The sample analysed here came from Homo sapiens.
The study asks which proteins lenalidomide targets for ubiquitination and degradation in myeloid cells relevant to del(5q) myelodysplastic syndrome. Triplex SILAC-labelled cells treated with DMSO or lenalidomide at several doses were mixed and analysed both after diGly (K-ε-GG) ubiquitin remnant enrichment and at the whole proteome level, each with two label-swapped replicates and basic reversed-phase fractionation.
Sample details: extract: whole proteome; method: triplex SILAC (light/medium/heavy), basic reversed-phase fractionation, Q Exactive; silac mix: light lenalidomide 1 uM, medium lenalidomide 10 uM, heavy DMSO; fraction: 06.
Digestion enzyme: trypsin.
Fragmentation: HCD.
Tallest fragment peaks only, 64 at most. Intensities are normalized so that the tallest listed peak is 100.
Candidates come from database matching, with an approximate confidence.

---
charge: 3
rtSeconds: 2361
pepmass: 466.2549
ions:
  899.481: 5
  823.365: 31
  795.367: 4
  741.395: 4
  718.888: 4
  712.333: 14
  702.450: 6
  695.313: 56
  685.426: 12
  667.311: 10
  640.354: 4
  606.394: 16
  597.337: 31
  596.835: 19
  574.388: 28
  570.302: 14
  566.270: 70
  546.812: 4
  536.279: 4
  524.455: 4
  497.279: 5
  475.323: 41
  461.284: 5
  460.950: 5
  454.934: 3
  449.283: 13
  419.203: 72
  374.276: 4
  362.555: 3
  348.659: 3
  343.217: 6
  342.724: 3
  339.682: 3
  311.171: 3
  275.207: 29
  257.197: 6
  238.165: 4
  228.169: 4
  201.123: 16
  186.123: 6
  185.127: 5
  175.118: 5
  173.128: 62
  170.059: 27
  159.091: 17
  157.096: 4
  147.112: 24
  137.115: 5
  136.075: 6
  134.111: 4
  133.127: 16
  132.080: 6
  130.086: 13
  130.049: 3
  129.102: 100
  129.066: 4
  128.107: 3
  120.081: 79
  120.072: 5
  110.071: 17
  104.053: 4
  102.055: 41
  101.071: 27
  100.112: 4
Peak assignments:
y(1) +K 147.112
y(2) +K 275.207
y(3) +V 374.276
y(4) +T 475.323
y(4)^2 238.165
y(5) +V 574.388
y(6) +Q 702.450
b(3) +RFD 419.203
b(4) +F 566.270
b(5) +E 695.313
b(6) +Q 823.365
y(1)-H2O 129.102
y(1)-NH3 130.086
y(2)-H2O 257.197
y(6)-NH3 685.426
y(6)-H2O^2 342.724
y(6)-NH3^2 343.217
internal VT-CO 173.128
internal VT 201.123
internal VK 228.169
imm(Q) 101.071
imm(E) 102.055
imm(F) 120.081
Peptide: RFDFEQVTVKK (confident, 99%)
PTMs: none
Theoretical neutral mass: 1395.7510 Da
Error: -5.8 ppm
Explained intensity: 69%
Cleavages seen: 8 of 10